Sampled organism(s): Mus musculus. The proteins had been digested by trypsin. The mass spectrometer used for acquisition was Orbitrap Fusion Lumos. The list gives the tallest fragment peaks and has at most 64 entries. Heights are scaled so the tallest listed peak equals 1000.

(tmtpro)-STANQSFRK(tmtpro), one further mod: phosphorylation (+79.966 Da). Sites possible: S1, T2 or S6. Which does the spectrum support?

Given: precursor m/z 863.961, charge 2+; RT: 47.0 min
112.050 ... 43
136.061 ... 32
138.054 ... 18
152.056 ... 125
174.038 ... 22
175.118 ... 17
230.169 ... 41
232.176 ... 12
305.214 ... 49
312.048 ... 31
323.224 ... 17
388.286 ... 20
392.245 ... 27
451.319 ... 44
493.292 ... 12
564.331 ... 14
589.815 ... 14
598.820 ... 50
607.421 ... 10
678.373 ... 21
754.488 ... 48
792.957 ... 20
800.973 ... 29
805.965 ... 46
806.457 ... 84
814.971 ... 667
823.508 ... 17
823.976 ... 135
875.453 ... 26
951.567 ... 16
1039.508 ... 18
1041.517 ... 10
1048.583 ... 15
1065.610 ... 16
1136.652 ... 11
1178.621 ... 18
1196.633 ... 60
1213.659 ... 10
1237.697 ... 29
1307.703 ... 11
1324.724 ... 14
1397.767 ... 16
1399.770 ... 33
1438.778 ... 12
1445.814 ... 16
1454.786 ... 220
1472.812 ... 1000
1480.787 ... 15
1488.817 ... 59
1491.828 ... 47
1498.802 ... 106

The position is S6, as in (tmtpro)-STANQS(ph)FRK(tmtpro). Evidence: b2 at 493.292, b3 at 564.331 and b4 at 678.373. Fits S6. Does not fit T2. The fragment evidence, b1 at 392.245, b3 at 564.331 and b4 at 678.373, agrees with S6 but not with S1.

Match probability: 99%
What each peak is: 305.214 is intact tag | 392.245 is b1 | 451.319 is y1 | 493.292 is b2 | 564.331 is b3 | 589.815 is b8-H3PO4²⁺ | 607.421 is y2 | 678.373 is b4 | 754.488 is y3 | 814.971 is precursor-H3PO4²⁺ | 823.508 is y4-H3PO4 | 875.453 is b6-H3PO4 | 951.567 is y5-H3PO4 | 1065.610 is y6-H3PO4 | 1136.652 is y7-H3PO4 | 1178.621 is b8-H3PO4 | 1237.697 is y8-H3PO4